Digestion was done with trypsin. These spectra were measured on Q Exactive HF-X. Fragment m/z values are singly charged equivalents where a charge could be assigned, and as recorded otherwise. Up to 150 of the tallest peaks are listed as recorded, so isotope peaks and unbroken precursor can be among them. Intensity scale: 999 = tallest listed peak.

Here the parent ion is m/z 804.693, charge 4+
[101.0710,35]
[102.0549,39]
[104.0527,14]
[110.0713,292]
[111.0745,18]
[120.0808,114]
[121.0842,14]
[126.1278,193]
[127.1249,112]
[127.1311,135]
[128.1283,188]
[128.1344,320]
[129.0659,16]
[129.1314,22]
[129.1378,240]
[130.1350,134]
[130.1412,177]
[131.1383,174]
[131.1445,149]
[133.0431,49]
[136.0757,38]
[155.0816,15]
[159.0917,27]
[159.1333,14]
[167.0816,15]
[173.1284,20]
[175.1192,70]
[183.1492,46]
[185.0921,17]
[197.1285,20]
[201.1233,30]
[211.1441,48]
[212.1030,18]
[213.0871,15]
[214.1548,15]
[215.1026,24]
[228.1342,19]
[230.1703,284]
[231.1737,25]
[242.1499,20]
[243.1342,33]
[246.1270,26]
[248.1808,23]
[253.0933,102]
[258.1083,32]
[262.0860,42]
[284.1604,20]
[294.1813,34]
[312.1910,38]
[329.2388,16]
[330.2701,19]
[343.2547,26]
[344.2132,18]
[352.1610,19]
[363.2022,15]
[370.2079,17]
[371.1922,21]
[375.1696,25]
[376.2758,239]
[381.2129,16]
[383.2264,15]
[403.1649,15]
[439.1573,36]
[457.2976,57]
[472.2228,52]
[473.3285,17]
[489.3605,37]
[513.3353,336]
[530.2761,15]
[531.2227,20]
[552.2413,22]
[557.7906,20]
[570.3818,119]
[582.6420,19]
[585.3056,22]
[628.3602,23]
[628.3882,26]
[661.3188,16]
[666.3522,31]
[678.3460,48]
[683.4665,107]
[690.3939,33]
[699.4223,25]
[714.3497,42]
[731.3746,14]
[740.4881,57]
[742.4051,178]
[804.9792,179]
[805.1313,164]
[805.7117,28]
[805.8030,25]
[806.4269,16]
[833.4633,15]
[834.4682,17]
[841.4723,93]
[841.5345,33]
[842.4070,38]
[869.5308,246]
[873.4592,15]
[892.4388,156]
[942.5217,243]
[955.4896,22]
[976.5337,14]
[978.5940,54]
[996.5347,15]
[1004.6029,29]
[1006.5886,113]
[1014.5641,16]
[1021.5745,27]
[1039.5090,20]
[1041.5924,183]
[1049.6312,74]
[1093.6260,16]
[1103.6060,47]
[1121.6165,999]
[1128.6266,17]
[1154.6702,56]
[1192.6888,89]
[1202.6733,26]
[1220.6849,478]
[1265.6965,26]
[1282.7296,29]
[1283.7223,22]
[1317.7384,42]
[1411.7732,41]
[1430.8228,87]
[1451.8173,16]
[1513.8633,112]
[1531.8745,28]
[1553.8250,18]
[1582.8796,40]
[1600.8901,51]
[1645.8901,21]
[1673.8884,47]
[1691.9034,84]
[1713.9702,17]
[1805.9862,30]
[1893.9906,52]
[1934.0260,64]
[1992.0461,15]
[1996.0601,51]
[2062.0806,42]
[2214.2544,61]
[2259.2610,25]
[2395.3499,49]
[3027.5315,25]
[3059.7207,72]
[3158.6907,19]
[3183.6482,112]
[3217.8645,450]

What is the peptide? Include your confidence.
(tmt)-NLLLGEHDVPLTC(cam)IEQIVTVNDHK(tmt)
Estimated probability: 0.98
Could also be: nothing close

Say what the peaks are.
376.28	y1
513.34	y2
628.36	y3
742.41	y4
841.47	y5
942.52	y6
1041.59	y7
1154.67	y8
1282.73	y9
1411.77	y10
1996.06	y15
344.21	b1
457.30	b2
570.38	b3
683.47	b4
740.49	b5
869.53	b6
1006.59	b7
1121.62	b8
1220.68	b9
1317.74	b10
1430.82	b11
1531.87	b12
1691.90	b13
1934.03	b15
2062.08	b16
1265.70	y9-NH3
1103.61	b8-H2O
1202.67	b9-H2O
1513.86	b12-H2O
1673.89	b13-H2O
1128.63	b18-H2O²⁺
841.53	a6
978.59	a7
1093.63	a8
1192.69	a9
173.13	internal VT-CO
183.15	internal PL-CO
197.13	internal VP
201.12	internal VT
211.14	internal PL
214.15	internal QI-CO
215.10	internal DV
242.15	internal QI
243.13	internal IE
253.09	internal HD
258.11	internal EQ
262.09	internal TC(cam)
294.18	internal PLT-H2O
312.19	internal PLT
352.16	internal HDV
371.19	internal IEQ
375.17	internal LTC(cam)
403.16	internal C(cam)IE
439.16	internal GEHD
472.22	internal PLTC(cam)
531.22	internal C(cam)IEQ
585.31	internal PLTC(cam)I
714.35	internal PLTC(cam)IE
101.07	immonium Q
102.05	immonium E
110.07	immonium H
133.04	immonium C(cam)
230.17	tag ion
126.13	tag reporter
127.12	tag reporter
127.13	tag reporter
128.13	tag reporter
128.13	tag reporter
129.13	tag reporter
129.14	tag reporter
130.14	tag reporter
130.14	tag reporter
131.14	tag reporter
131.14	tag reporter
111.07	immonium H M+1
231.17	tag ion M+1
1283.72	y9 M+1

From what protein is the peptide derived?
Myotubularin-related protein 10 (MTMR10, Q9NXD2), residues 92 to 115.